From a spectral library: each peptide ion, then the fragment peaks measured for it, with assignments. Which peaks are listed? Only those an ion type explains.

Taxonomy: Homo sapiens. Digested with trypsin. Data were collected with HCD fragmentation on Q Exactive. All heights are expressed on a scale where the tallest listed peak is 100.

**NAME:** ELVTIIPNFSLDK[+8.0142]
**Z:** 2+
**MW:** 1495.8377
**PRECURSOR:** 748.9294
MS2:
102.056 4 (a1)
120.082 7 (F immonium)
155.128 3 (y1)
173.129 4 (VT-CO internal)
183.113 7 (VT-H2O internal)
201.124 11 (VT internal)
212.104 9 (PN internal)
213.160 2 (LV internal)
215.140 59 (a2)
225.124 11 (b2-H2O)
243.135 56 (b2)
270.155 4 (y2)
314.208 4 (a3)
324.193 7 (b3-H2O)
342.204 8 (b3)
359.174 8 (PNF internal)
383.239 3 (y3)
425.241 26 (b4-H2O)
443.253 8 (b4)
446.205 4 (PNFS internal)
470.271 8 (y4)
538.326 11 (b5-H2O)
556.332 3 (b5)
559.291 5 (PNFSL internal)
617.340 8 (y5)
674.313 11 (PNFSLD internal)
731.380 3 (y6)
811.415 5 (y7-NH3)
828.437 100 (y7)
941.523 42 (y8)
1054.608 14 (y9)
1155.654 27 (y10)
1254.728 7 (y11)
Confidence in the match: 99%